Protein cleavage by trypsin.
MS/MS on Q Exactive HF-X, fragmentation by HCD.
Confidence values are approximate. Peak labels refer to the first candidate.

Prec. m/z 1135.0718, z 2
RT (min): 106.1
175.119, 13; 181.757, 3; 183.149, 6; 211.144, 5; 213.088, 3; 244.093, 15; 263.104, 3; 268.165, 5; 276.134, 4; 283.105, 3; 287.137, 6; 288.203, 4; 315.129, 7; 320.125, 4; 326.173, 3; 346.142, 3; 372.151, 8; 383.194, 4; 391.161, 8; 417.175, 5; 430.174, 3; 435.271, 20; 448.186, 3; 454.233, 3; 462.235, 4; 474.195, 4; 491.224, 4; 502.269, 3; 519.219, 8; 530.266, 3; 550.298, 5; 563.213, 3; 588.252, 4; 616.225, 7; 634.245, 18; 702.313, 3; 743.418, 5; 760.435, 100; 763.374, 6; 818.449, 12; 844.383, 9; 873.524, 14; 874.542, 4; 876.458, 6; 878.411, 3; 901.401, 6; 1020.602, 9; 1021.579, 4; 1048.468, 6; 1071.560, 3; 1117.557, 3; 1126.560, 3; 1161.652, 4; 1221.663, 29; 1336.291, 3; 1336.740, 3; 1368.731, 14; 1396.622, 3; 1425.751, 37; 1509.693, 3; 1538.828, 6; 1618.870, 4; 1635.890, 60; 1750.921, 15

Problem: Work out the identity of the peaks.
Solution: 175.119 y1 +R, 288.203 y2 +L, 435.271 y3 +F, 550.298 y4 +D, 760.435 y6 +PL, 873.524 y7 +I, 1221.663 y10 +SNF, 1368.731 y11 +F, 1425.751 y12 +G, 1538.828 y13 +L, 1635.890 y14 +P, 818.449 y14++, 1750.921 y15 +D, 244.093 b3 +AGD, 315.129 b4 +A, 372.151 b5 +G, 519.219 b6 +F, 634.245 b7 +D, 844.383 b9 +PL, 901.401 b10 +G, 1048.468 b11 +F, 1396.622 b14 +SNF, 1509.693 b15 +I, 1618.870 y14-NH3, 287.137 a4, 491.224 a6, 1126.560 prec-NH3++, 183.149 PL-CO internal, 211.144 PL internal, 213.088 DP internal, 263.104 FD internal, 268.165 PLG internal, 276.134 AGF internal, 320.125 GFD internal, 326.173 DPL internal, 383.194 DPLG internal, 391.161 DAGF internal, 417.175 GFDP internal, 462.235 SNFI internal, 502.269 PLGFS internal

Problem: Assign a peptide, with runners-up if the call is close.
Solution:
1. AGDAGFDPLGFSNFIPLDFLR - very high

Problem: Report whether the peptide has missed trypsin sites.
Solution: No missed sites.

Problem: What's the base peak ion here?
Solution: Assignment for m/z 760.435: y6, i.e. the last 6 residues (PLDFLR), charge 1+.

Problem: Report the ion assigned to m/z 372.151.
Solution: mz=372.151; ion=b5; description=the first 5 residues (AGDAG), charge 1+

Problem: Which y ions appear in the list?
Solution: y1, y2, y3, y4, y6, y7, y10, y11, y12, y13, y14 and y15.